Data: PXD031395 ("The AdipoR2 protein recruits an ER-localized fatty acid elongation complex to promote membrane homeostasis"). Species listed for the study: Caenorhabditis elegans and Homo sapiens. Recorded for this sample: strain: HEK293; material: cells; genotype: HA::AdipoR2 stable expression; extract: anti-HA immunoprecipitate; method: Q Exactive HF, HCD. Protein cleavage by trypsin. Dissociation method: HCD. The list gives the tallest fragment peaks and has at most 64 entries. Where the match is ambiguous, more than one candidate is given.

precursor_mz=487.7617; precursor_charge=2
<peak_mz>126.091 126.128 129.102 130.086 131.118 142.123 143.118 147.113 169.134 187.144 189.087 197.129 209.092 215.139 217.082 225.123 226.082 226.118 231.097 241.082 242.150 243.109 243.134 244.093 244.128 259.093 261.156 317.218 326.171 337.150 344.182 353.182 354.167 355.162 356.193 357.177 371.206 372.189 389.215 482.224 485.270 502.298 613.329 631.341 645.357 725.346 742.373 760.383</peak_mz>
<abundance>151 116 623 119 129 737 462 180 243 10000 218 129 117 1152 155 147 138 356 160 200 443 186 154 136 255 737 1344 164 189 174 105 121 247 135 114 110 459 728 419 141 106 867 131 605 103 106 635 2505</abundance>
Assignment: TIEELQNK
P(correct): 99%
Close rivals: -
Formula: C41H71N11O16 | Mass error: +0.8 ppm | Matched intensity: 84% | Cleavages seen: 6 of 7 | Protein match: Keratin, type I cytoskeletal 17 (KRT17, Q04695) | Species: Homo sapiens | Order taken from the database: T1-I2
Fragment assignments:
  129.102 y1-H2O
  130.086 y1-NH3
  147.113 y1
  187.144 a2
  197.129 b2-H2O
  215.139 b2
  225.123 int(IE-H2O)
  231.097 int(EE-CO)
  241.082 int(EE-H2O)
  242.150 int(LQ)
  243.109 int(QN)
  243.134 int(IE)
  244.128 y2-NH3
  259.093 int(EE)
  261.156 y2
  326.171 b3-H2O
  344.182 b3
  356.193 int(LQN)
  371.206 y3-H2O
  372.189 y3-NH3
  389.215 y3
  485.270 y4-NH3
  502.298 y4
  613.329 y5-H2O
  631.341 y5
  742.373 y6-H2O
  760.383 y6